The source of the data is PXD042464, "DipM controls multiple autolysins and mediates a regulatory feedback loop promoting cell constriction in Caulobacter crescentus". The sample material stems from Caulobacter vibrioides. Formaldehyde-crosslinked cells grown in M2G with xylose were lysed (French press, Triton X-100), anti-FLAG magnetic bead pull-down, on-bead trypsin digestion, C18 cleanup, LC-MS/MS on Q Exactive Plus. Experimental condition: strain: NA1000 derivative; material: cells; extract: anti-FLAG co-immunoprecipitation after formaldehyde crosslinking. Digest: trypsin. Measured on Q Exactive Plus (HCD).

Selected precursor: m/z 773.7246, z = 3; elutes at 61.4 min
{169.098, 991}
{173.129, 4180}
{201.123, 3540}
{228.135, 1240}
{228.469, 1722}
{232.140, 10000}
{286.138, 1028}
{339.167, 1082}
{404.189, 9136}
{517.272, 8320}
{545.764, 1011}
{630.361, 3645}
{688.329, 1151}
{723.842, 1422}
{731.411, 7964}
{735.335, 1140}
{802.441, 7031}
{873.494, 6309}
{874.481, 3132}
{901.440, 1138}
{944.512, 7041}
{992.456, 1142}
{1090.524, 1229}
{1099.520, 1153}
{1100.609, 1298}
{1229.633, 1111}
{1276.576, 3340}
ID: SLEQNYQQVEGVAAATILGDGR
P(correct): 99%
Other contenders: none
Modifications: none
Molecular formula: C98H159N29O36
Calculated monoisotopic mass: 2318.1503 Da
Matched intensity: 85%
Species: Caulobacter vibrioides
Neutral mass: 2318.152 Da
Order taken from the database: S1-L2, E3-Y6, Q7-V9, G19-D20, G21-R22
What each peak is: 173.129 a2, 201.123 b2, 228.135 QV internal, 232.140 y2, 286.138 VEG internal, 404.189 y4, 517.272 y5, 630.361 y6, 731.411 y7, 735.335 b6, 802.441 y8, 873.494 y9, 944.512 y10, 1090.524 b9, 1100.609 y12, 1229.633 y13, 1276.576 b11